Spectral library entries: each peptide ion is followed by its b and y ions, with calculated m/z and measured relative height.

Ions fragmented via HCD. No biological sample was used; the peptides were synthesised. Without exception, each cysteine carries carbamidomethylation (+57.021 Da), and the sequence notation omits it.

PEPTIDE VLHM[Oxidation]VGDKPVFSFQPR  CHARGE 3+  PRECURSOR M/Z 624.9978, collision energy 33
175.119 19 y1
213.160 4 b2
272.172 13 y2
350.219 26 b3
400.230 3 y3
489.264 13 y8(2+)
497.254 10 b4
497.263 10 b9(2+)
547.299 15 y4
553.311 8 y9(2+)
596.323 6 b5
634.331 44 y5
639.336 7 y11(2+)
653.344 3 b6
688.870 11 y12(2+)
762.387 15 y13(2+)
768.371 11 b7
781.399 100 y6
830.917 7 y14(2+)
880.468 31 y7
896.466 4 b8
977.520 60 y8
1105.615 5 y9
1277.664 6 y11
1376.732 5 y12

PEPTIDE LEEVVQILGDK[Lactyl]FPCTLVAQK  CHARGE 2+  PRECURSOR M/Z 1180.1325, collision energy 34
147.113 7 y1
243.134 36 b2
275.171 7 y2
346.208 27 y3
372.177 54 b3
445.277 19 y4
471.245 44 b4
558.361 9 y5
570.313 14 b5
659.409 8 y6
698.372 16 b6
774.908 3 y13(2+)
811.456 15 b7
924.540 5 b8
945.014 100 y16(2+)
1435.725 8 y12

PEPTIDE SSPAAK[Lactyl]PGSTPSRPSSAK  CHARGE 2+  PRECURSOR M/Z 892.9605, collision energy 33
147.113 1 y1
272.124 1 b3
343.161 5 b4
414.198 8 b5
586.307 6 y12(2+)
614.314 4 b6
686.365 4 y13(2+)
805.928 13 y16(2+)
829.453 7 y8
930.500 2 y9
1017.532 2 y10
1074.554 5 y11
1171.607 100 y12
1296.654 2 b13
1371.723 7 y13
1442.760 4 y14
1513.797 1 y15

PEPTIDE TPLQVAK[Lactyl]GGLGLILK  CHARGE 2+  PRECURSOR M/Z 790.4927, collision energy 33
147.113 27 y1
199.108 33 b2
260.197 37 y2
312.192 32 b3
373.281 12 y3
440.250 61 b4
486.365 8 y4
539.319 25 b5
543.386 24 y5
547.814 10 b11(2+)
604.356 5 b12(2+)
610.356 17 b6
656.471 6 y6
713.492 12 y7
770.513 74 y8
810.472 6 b7
924.515 7 b9
970.630 50 y9
1041.667 100 y10
1094.620 20 b11
1140.735 68 y11
1207.704 8 b12
1268.794 30 y12
1381.878 17 y13

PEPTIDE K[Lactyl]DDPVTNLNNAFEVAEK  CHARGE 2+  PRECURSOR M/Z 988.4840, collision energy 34
147.113 33 y1
276.155 17 y2
316.150 43 b2
347.193 51 y3
431.177 100 b3
446.261 37 y4
528.230 11 b4
535.262 5 b9(2+)
575.304 19 y5
627.298 8 b5
722.372 22 y6
728.346 9 b6
793.409 13 y7
907.452 26 y8
1021.495 32 y9
1134.579 14 y10
1183.559 5 b10
1248.622 10 y11
1349.670 27 y12
1545.791 6 y14

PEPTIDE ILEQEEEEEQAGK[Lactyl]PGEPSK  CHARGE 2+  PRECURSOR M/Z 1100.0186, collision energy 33
147.113 4 y1
227.175 10 b2
234.145 6 y2
331.198 46 y3
356.218 4 b3
460.240 2 y4
484.277 2 b4
517.262 4 y5
614.314 100 y6
742.362 3 b6
814.430 4 y7
871.452 10 y8
942.489 9 y9
1000.447 2 b8
1070.548 4 y10
1129.490 2 b9
1199.590 5 y11
1257.548 1 b10
1328.633 5 y12
1457.675 3 y13
1586.718 3 y14
1715.761 2 y15

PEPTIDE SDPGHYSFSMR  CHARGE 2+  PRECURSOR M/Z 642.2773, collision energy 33
175.119 28 y1
203.066 5 b2
306.159 2 y2
393.191 4 y3
464.211 65 y7(2+)
492.721 26 y8(2+)
494.199 5 b5
540.260 10 y4
541.248 93 y9(2+)
598.761 2 y10(2+)
627.292 58 y5
657.263 2 b6
790.355 100 y6
927.414 19 y7
984.436 31 y8
1081.488 15 y9

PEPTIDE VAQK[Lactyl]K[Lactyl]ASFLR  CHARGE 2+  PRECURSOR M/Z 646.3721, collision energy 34
171.113 29 b2
175.119 52 y1
288.203 17 y2
299.171 13 b3
397.232 2 y6(2+)
429.240 1 b7(2+)
435.271 16 y3
497.290 11 y7(2+)
499.287 9 b4
522.303 45 y4
559.316 1 b9(2+)
561.319 6 y8(2+)
593.341 87 y5
596.838 3 y9(2+)
699.404 2 b5
770.441 1 b6
793.457 100 y6
993.573 79 y7
1004.541 1 b8
1121.631 35 y8
1192.668 14 y9

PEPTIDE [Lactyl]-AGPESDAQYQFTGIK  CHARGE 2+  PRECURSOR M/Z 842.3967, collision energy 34
144.066 11 b1
147.113 52 y1
201.087 10 b2
260.197 15 y2
298.140 45 b3
317.218 56 y3
418.266 84 y4
427.182 52 b4
514.214 19 b5
565.334 73 y5
629.241 11 b6
693.393 44 y6
700.278 13 b7
742.357 14 y13(2+)
856.456 99 y7
984.515 46 y8
991.400 9 b9
1055.552 88 y9
1170.579 76 y10
1257.611 100 y11
1386.654 29 y12

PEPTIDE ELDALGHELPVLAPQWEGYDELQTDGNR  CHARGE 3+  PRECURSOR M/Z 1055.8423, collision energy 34
175.119 17 y1
346.183 66 y3
461.210 17 y4
538.275 8 b10(2+)
562.258 34 y5
587.809 7 b11(2+)
690.317 26 y6
736.362 19 b7
803.401 24 y7
865.405 56 b8
904.398 19 y15(2+)
932.443 34 y8
978.489 100 b9
978.497 100 b18(2+)
1047.470 41 y9
1075.542 8 b10
1174.610 48 b11
1210.533 17 y10
1267.555 79 y11
1287.694 27 b12
1358.731 64 b13
1396.598 35 y12
1582.677 35 y13
1807.788 16 y15

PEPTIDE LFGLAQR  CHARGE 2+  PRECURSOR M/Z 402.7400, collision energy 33
175.119 23 y1
244.153 1 y4(2+)
261.160 6 b2
303.178 4 y2
318.181 6 b3
346.198 1 y6(2+)
374.215 15 y3
487.299 9 y4
502.302 1 b5
544.320 100 y5
691.389 41 y6

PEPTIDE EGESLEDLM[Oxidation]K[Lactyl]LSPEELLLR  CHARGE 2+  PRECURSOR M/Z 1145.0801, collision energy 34
175.119 32 y1
187.071 8 b2
288.203 15 y2
316.114 6 b3
401.287 14 y3
514.371 14 y4
643.414 11 y5
760.300 6 b7
772.456 4 y6
869.509 66 y7
873.384 3 b8
956.541 100 y8
1069.625 45 y9
1269.741 38 y10
1416.777 12 y11
1529.861 6 y12
1644.888 6 y13

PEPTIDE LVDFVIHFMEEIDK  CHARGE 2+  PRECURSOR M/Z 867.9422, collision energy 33
147.113 32 y1
213.160 41 b2
262.140 54 y2
328.187 95 b3
375.224 18 y3
475.255 57 b4
504.266 13 y4
524.742 32 y8(2+)
574.324 20 b5
581.284 9 y9(2+)
630.818 7 y10(2+)
633.309 19 y5
687.408 9 b6
704.352 10 y11(2+)
761.866 11 y12(2+)
764.349 28 y6
811.400 4 y13(2+)
824.466 20 b7
911.418 63 y7
971.535 19 b8
1048.477 100 y8
1102.575 9 b9
1161.561 72 y9
1231.618 12 b10
1260.629 27 y10
1360.661 22 b11
1407.698 11 y11
1473.745 7 b12
1522.725 30 y12
1588.772 5 b13
1621.793 4 y13